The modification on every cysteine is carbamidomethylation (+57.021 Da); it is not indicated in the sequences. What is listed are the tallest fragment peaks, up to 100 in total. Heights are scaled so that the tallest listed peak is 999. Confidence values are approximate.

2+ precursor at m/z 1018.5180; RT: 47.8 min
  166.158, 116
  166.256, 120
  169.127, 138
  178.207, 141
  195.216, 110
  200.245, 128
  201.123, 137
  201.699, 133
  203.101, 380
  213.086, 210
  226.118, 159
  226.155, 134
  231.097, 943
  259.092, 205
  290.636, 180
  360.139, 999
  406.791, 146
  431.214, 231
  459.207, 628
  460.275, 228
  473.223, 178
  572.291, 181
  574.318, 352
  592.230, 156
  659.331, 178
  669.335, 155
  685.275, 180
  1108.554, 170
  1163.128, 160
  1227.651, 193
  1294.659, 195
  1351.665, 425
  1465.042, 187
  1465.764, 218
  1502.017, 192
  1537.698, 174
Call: TEEVIIGSVEELYNAIEK
Reliability: 0.99
Modifications: none; Elemental formula: C90H146N20O33; Calculated monoisotopic mass: 2035.0361 Da; Error: -7.2 ppm; Source protein: Isoleucine--tRNA ligase (ileS, A5FM29); Residues the ladder does not order: T1-E2, S8-V9, E10-Y13, A15-K18
Ions assigned: 203.101 a2 | 213.086 b2-H2O | 231.097 b2 | 259.092 int EE | 360.139 b3 | 431.214 a4 | 459.207 b4 | 460.275 y4 | 572.291 b5 | 574.318 y5 | 1108.554 y9 | 1294.659 y11 | 1351.665 y12

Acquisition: Sample origin: Flavobacterium johnsoniae UW101. Sample conditions: strain: UW101; material: soluble fraction; extract: SDS-PAGE gel bands, trypsin digest. The protease used was trypsin. The mass spectrometer was Orbitrap Fusion Lumos.